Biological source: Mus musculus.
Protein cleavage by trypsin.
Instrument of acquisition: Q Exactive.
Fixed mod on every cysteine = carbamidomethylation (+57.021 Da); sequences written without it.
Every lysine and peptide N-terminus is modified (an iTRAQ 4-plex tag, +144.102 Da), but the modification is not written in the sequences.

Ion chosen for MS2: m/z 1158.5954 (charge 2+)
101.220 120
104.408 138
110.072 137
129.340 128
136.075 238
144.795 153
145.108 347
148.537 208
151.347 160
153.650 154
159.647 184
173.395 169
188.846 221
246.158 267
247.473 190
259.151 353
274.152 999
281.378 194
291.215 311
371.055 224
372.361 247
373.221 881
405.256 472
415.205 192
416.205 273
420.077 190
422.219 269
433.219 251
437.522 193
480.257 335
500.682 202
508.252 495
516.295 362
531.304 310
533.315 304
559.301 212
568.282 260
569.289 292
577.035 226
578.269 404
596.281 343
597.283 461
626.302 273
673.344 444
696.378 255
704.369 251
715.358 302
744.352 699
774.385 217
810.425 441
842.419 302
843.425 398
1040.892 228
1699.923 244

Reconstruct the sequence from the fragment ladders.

Precursor: m/z 1158.5954; charge: 2+; neutral mass: 2315.176 Da.

Take water plus a proton (19.018) as the start and read the y series from the C-terminus:
y1 291.215: +272.197 = K(+144.10)
y2 405.256: +114.041 = N
y3 533.315: +128.059 = Q
y4 696.378: +163.063 = Y
y5 810.425: +114.047 = N
Delta (MH+ - last y): 1505.76 = a stretch of undetermined residues

b series, N-terminal end first, starting from the mass of a proton (1.007):
b1 274.152: +273.145 = E with the terminal +144.10
b2 373.221: +99.069 = V
b3 559.301: +186.080 = W
b4 673.344: +114.043 = N
b5 774.385: +101.041 = T

Between the cleavages of b 774.385 and y 810.425, by the precursor mass: 732.38 = a stretch of undetermined residues

Sequence with mass gaps: EVWNT<732.38>NYQNK.

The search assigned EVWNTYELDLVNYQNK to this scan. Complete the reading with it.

732.38: YELDLV, 732.369 by calculation
Its calculated mass is 2315.168 Da, and the precursor gives 2315.176.

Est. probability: 99%
Matched peaks: 136.08 is imm(Y), 145.11 is cleaved tag, 246.16 is a1, 274.15 is b1, 291.22 is y1, 373.22 is b2, 405.26 is y2, 516.30 is y3-NH3, 531.30 is a3, 533.32 is y3, 559.30 is b3, 673.34 is b4, 696.38 is y4, 774.39 is b5, 810.43 is y5